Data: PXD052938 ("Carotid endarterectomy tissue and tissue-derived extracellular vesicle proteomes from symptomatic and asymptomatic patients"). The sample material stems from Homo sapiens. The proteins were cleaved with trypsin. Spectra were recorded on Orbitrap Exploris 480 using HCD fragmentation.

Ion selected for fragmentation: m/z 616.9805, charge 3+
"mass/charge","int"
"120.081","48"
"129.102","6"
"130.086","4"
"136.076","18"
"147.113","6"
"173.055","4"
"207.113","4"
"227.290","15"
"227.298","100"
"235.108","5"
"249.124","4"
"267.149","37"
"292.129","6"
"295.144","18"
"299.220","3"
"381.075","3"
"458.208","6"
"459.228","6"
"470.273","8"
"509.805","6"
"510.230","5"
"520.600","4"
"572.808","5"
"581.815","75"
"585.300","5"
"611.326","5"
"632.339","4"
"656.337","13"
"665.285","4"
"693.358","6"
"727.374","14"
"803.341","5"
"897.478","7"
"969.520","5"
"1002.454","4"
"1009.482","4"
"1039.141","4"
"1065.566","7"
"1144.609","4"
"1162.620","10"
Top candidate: FFYAGTPPAGLAADSHVK (99%)
PTMs: none
Chemical formula: C87H125N21O24
Share of listed intensity explained: 63%
Bonds covered: 12 of 17
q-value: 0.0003
Organism: Homo sapiens
Neutral mass: 1847.920 Da
Stretches of unproven order: A4-G5, P8-A9, S15-V17
Peak identities:
| m/z | ion |
|---|---|
| 581.815 | y12++ |
| 120.081 | Imm-F |
| 267.149 | a2+ |
| 136.076 | Imm-Y |
| 295.144 | b2+ |
| 727.374 | y7+ |
| 656.337 | y6+ |
| 1162.620 | y12+ |
| 470.273 | y4+ |
| 1065.566 | y11+ |
| 897.478 | y9+ |
| 292.129 | internal-YAG |
| 129.102 | y1-H2O+ |
| 147.113 | y1+ |
| 458.208 | b3+ |
| 572.808 | y12-H2O++ |
| 585.300 | y5+ |
| 235.108 | internal-YA |
| 130.086 | y1-NH3+ |
| 207.113 | internal-YA-CO |
| 1009.482 | b10+ |
| 632.339 | y13++ |
| 1144.609 | y12-H2O+ |